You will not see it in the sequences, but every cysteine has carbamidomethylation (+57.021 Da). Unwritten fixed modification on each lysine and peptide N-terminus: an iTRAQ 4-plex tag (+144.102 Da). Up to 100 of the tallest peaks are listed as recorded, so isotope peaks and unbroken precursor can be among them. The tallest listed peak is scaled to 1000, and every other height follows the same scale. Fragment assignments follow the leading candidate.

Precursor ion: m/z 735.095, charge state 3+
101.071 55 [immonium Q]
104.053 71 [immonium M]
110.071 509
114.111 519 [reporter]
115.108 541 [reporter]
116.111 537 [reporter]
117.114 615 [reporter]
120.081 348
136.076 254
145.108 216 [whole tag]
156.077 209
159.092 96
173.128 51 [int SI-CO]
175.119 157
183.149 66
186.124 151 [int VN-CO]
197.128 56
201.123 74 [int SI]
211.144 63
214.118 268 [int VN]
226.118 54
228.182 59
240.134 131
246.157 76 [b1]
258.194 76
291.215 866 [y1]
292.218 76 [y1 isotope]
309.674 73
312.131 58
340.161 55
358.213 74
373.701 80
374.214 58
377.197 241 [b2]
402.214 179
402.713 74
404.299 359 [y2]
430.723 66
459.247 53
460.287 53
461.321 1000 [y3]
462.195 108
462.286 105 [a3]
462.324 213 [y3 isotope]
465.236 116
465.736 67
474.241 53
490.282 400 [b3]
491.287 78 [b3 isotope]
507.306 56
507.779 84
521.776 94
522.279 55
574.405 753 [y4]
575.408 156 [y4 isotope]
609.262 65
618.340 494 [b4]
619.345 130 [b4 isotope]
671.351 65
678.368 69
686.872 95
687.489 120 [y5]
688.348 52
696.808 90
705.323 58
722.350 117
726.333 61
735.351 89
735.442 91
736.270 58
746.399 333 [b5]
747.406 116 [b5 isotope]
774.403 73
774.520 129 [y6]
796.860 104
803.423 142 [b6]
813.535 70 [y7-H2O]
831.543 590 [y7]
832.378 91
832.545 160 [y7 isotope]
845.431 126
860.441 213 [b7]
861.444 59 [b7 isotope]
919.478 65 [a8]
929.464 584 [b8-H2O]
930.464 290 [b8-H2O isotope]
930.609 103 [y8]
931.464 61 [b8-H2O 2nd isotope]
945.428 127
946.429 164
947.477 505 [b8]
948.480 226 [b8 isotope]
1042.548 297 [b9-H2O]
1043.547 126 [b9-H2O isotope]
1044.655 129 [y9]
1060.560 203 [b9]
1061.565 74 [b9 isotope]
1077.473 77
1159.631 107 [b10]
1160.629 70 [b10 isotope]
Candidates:
  TMIQQGGSIVNVGSIIGLK, probability 99%
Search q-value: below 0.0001; Precursor neutral mass: 2202.263 Da; Stretches of unproven order: none

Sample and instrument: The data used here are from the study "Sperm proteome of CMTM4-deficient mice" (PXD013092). Sample species: Mus musculus. Experimental condition: material: sperm; itraq mix: Cmtm4 knockout and wild type. Digest: trypsin. The instrument used was Q Exactive.